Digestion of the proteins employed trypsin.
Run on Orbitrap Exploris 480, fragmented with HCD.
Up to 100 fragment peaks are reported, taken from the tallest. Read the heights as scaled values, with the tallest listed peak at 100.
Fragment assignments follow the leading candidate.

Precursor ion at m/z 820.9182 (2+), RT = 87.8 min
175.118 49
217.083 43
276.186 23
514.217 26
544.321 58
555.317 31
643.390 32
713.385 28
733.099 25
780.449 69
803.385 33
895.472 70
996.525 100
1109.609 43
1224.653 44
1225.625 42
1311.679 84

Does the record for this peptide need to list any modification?
No reportable modification.

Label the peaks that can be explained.
  175.118 y1+ +R
  544.321 y4+ +QQL
  643.390 y5+ +V
  780.449 y6+ +H
  895.472 y7+ +D
  996.525 y8+ +T
  1109.609 y9+ +L
  1311.679 y11+ +SD
  217.083 b2+ +TD
  514.217 b5-H2O+

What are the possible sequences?
TDLSDLTDHVQQLR, probability 99%

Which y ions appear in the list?
y1, y4, y5, y6, y7, y8, y9 and y11.

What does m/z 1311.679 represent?
The m/z 1311.679 peak is y11+, meaning the last 11 residues (SDLTDHVQQLR), charge 1+.

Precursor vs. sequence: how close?
Referenced to the computed m/z of 820.9156, the error is +3.2 ppm.